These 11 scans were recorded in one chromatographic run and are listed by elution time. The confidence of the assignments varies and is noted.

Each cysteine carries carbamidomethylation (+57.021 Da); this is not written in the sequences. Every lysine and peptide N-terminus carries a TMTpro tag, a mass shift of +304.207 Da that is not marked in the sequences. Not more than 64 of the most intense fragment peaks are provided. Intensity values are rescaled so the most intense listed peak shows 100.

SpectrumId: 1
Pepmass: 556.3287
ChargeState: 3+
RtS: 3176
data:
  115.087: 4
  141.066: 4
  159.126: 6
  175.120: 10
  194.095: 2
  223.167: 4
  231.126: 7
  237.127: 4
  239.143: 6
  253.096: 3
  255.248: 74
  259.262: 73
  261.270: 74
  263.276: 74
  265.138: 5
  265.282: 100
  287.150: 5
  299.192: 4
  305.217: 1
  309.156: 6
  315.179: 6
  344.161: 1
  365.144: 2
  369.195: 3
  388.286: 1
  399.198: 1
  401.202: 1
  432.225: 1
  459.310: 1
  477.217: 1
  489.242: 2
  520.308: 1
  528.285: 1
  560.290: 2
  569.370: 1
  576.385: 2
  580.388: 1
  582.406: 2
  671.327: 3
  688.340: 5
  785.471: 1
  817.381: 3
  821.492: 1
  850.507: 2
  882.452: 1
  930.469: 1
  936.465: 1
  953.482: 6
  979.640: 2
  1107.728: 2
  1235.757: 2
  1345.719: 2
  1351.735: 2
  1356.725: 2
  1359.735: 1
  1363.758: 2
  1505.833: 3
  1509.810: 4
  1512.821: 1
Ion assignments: y(1) +R (175.120), y(4) +AAD (432.225), y(5) +G (489.242), y(7) +QA (688.340), y(8) +E (817.381), y(9) +L (930.469), b(3) +KLE (979.640), b(6) +QAG (1235.757), y(3)-NH3 (344.161), intact tag (305.217)
Possible sequences:
* KLEQAGAADR (prob. 90%)

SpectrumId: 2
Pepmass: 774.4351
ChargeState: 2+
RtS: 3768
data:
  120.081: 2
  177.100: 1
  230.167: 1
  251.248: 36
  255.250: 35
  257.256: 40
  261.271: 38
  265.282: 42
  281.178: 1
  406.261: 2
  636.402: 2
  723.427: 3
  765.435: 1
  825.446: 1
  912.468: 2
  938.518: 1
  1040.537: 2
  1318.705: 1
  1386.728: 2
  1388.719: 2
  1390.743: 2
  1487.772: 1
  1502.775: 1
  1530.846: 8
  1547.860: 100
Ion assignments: y(3) +QGK (636.402), y(4) +S (723.427), y(6) +NT (938.518), b(1) +T (406.261), b(5) (825.446), b(6) +S (912.468), b(7) +Q (1040.537), precursor-H2O 2+ (765.435), precursor (1547.860), F immonium (120.081)
Possible sequences:
* TGFNTSQGK (prob. 90%)

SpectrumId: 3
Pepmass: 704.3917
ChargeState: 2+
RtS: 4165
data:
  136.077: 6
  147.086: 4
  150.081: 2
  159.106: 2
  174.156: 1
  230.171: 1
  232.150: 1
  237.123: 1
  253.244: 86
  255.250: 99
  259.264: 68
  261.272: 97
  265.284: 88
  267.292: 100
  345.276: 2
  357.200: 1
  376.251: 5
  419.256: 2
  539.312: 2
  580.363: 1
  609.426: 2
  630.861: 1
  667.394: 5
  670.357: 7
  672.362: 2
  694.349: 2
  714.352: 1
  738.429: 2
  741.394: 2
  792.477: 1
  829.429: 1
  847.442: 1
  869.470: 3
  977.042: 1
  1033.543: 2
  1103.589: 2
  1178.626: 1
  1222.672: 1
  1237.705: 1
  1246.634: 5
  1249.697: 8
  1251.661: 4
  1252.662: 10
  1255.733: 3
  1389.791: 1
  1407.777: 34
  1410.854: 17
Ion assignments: y(2) +KE (580.363), y(3) +S (667.394), y(4) +A (738.429), y(5) +M (869.470), b(1) +A (376.251), b(2) +Y (539.312), b(3) +M (670.357), b(4) +A (741.394), b(6) 2+ +SK (630.861), precursor (1407.777), Y immonium (136.077)
Possible sequences:
* AYMASKE (prob. 90%)

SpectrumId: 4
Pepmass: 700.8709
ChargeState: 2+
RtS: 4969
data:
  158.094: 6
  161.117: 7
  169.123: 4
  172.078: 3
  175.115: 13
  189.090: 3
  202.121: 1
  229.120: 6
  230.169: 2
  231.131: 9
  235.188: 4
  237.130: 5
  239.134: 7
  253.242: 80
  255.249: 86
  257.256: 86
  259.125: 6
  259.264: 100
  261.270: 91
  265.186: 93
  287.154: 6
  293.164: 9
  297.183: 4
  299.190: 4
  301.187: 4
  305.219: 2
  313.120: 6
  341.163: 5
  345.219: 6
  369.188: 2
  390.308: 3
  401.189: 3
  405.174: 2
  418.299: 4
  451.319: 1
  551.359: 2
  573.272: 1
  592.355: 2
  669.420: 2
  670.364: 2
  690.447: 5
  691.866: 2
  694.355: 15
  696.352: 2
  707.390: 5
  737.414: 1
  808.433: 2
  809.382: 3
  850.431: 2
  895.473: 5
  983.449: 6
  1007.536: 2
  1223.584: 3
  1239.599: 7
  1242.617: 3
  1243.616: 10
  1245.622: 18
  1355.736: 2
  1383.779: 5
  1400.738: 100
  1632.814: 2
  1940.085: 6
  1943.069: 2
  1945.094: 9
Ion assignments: y(6) (694.355), y(7) +D (809.382), y(9) +SS (983.449), b(1) +L (418.299), b(4) +SSD (707.390), b(5) +T (808.433), b(6) +S (895.473), y(1)-NH3 (158.094), a(1) (390.308), precursor-H2O 2+ (691.866), precursor (1400.738)
Possible sequences:
* LSSDTSLMSR (prob. 90%)

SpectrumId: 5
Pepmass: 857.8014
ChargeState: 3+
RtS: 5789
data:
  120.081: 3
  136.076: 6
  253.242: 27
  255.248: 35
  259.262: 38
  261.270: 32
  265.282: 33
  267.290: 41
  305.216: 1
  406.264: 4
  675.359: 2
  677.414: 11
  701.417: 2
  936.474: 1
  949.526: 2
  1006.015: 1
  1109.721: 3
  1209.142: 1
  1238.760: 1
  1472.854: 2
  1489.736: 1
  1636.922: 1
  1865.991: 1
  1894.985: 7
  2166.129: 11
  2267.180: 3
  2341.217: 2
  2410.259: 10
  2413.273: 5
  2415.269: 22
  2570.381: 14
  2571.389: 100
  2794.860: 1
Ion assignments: y(3) +PEK (677.414), y(4) +K (1109.721), y(5) +E (1238.760), y(6) 2+ +Y (701.417), y(7) +A (1472.854), y(13) (2166.129), b(1) +T (406.264), b(4) +PGD (675.359), b(6) +FN (936.474), b(11) (1894.985), precursor (2571.389), F immonium (120.081), Y immonium (136.076), intact tag (305.216)
Possible sequences:
* TPGDFNYAYEKPEK (prob. 90%)

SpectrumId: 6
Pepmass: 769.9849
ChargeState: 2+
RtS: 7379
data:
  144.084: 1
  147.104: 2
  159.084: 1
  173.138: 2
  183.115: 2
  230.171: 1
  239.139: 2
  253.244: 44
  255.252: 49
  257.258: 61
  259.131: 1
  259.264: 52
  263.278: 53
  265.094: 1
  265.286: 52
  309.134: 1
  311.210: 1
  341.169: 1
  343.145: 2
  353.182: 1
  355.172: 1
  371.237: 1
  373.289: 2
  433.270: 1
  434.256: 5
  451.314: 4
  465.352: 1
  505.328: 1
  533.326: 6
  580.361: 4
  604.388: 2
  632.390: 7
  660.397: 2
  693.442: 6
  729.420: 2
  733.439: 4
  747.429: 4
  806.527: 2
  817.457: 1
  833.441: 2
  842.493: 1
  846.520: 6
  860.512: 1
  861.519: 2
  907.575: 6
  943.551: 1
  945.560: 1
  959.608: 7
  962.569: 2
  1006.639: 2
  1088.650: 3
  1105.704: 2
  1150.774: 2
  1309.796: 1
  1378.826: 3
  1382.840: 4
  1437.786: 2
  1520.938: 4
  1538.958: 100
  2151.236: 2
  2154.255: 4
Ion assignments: y(1) +K (451.314), y(2) +E (580.361), y(3) +L (693.442), y(4) +L (806.527), y(5) +T (907.575), y(6) +V (1006.639), y(7) +V (1105.704), b(1) +E (434.256), b(2) +V (533.326), b(3) +V (632.390), b(4) +T (733.439), b(5) +L (846.520), b(6) +L (959.608), b(7) +E (1088.650), a(2) (505.328), a(3) (604.388), precursor (1538.958)
Possible sequences:
* EVVTLLEK (prob. 90%)

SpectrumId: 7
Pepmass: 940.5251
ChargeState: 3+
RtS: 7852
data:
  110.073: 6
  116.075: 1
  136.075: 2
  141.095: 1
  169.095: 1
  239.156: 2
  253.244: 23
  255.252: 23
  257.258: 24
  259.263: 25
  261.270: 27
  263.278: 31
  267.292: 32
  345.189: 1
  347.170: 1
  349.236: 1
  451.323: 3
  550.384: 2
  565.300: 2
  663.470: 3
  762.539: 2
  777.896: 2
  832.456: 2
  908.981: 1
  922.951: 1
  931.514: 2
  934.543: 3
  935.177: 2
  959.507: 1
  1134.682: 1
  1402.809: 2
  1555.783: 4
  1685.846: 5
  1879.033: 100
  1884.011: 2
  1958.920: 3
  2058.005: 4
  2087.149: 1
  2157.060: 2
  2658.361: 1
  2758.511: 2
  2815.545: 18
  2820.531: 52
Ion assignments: y(1) +K (451.323), y(2) +V (550.384), y(3) +I (663.470), y(4) +V (762.539), y(10) (1402.809), y(16) (2087.149), b(2) +EM (565.300), b(5) +PAV (832.456), b(11) 2+ (777.896), b(12) +M (1685.846), b(15) +GTD (1958.920), b(16) +V (2058.005), b(17) +V (2157.060), H immonium (110.073)
Possible sequences:
* EMPAVQLDTQHMGTDVVIVK (prob. 90%)

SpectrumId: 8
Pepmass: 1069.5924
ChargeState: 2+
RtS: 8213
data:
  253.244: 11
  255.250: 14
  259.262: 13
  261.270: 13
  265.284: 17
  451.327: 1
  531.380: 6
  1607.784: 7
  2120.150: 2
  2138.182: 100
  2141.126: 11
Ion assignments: y(1) +K (451.327), y(11) (1607.784), b(2) +IL (531.380), precursor (2138.182)
Possible sequences:
* ILPPNSVWMEDTK (prob. 60%)

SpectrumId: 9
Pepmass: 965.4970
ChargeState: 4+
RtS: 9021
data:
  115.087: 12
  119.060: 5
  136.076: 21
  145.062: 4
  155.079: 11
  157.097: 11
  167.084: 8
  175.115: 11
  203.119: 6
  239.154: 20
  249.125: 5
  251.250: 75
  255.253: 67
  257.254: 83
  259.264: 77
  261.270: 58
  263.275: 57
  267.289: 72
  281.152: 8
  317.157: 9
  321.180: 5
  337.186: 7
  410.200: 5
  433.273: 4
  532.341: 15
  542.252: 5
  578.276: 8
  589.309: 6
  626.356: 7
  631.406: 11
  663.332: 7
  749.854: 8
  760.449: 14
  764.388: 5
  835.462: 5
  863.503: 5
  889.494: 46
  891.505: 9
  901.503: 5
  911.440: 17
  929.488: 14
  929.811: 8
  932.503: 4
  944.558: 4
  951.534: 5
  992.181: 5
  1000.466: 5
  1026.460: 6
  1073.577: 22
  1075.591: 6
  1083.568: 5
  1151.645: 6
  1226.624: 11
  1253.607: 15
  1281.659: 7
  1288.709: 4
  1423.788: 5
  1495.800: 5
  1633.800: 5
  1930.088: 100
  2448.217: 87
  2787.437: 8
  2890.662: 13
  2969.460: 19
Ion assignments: y(5) (663.332), y(7) +FT (911.440), y(8) +D (1026.460), y(12) 2+ (749.854), y(18) (2448.217), b(1) +Q (433.273), b(2) +V (532.341), b(3) +V (631.406), b(4) +E (760.449), b(5) +E (889.494), b(7) +PS (1073.577), b(9)-NH3 (1281.659), PSPQ internal (410.200)
Possible sequences:
* QVVEEPSPQLPADKFSPEFVDFTSQCLR (prob. 90%)

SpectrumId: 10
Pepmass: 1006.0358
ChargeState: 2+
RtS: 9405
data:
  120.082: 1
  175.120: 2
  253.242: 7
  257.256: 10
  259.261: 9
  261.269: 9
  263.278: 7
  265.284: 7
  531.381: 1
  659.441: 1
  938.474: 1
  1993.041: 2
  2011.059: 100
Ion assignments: y(1) +R (175.120), y(8) (938.474), b(2) +IL (531.381), b(3) +Q (659.441), precursor (2011.059), F immonium (120.082)
Possible sequences:
* ILQGPMEPFSDFVAR (prob. 85%)

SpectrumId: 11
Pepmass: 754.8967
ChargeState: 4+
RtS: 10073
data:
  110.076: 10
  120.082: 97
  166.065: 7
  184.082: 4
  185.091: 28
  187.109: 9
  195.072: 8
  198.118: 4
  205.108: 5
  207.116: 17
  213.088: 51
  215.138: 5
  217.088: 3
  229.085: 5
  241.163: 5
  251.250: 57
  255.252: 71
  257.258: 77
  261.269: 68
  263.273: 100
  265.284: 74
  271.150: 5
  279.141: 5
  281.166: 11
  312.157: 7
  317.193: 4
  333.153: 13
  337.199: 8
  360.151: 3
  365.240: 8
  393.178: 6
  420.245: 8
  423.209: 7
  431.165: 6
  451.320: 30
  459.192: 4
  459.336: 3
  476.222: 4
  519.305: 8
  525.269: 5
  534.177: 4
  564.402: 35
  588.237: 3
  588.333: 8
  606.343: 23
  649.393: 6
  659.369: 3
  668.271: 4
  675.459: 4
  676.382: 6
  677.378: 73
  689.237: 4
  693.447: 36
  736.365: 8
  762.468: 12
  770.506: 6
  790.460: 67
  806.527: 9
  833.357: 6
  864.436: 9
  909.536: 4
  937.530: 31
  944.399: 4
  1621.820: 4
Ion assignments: y(1) +K (451.320), y(2) +L (564.402), y(3) +E (693.447), y(4) +L (806.527), b(1) +D (420.245), b(2) +V (519.305), b(3) +S (606.343), b(4) +A (677.378), b(5) +L (790.460), b(6) +F (937.530), b(12) (1621.820), b(3)-H2O (588.333), b(4)-H2O (659.369), a(5) (762.468), a(6) (909.536), PDV internal (312.157), PDVVN internal (525.269), NCMQ internal (534.177), F immonium (120.082)
Possible sequences:
* DVSALFPDVVNCMQTDNLELK (prob. 99%)

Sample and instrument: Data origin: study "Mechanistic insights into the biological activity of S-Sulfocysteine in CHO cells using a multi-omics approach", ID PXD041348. Sample species: Cricetulus griseus. The sample: run type: fraction series; strain: CHO-K1 GS; material: cells; extract: tryptic peptides, high pH reversed-phase fraction; fraction: fraction 3. Digest: trypsin. The instrument used was timsTOF Pro.